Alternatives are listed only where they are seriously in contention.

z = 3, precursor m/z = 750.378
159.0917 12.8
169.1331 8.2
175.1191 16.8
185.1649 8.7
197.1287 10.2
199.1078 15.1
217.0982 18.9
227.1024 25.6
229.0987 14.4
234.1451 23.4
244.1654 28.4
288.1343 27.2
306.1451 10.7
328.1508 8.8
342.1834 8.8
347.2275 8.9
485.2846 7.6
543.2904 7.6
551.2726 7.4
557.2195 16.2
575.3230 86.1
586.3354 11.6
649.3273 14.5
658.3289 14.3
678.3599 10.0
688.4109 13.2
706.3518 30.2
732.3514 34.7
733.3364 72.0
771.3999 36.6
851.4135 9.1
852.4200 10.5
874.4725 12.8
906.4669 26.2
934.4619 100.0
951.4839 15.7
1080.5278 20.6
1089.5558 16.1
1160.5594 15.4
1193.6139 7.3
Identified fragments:
234.15  y(2) +SK
347.23  y(3) +I
575.32  y(5) +PM
688.41  y(6) +I
874.47  y(8) +DA
1089.56  y(10) +TN
658.33  y(12)(2+) +PE
771.40  b(7)
934.46  b(8) +Y
1160.56  b(10) +PE
649.33  y(12)-H2O(2+)
906.47  a(8)
199.11  int(PE-CO)
227.10  int(PE)
229.10  int(PM)
328.15  int(PET)
342.18  int(IPM)
557.22  int(PETND)
Match: LDVRDTAYPETNDAIPMISK (prob. 0.90)
Calculated monoisotopic mass: 2248.1045 Da; Share of listed intensity explained: 54%; Backbone bonds with an ion: 8 of 19; Source protein: Structural maintenance of chromosomes protein 3 (Smc3, Q9CW03)

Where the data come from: The sample was sourced from Mus musculus. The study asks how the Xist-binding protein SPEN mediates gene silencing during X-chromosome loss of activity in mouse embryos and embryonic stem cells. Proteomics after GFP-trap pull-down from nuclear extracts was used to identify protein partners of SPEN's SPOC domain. Digestion of the proteins employed trypsin. Instrument used: Q Exactive HF-X. Fragmentation used: HCD.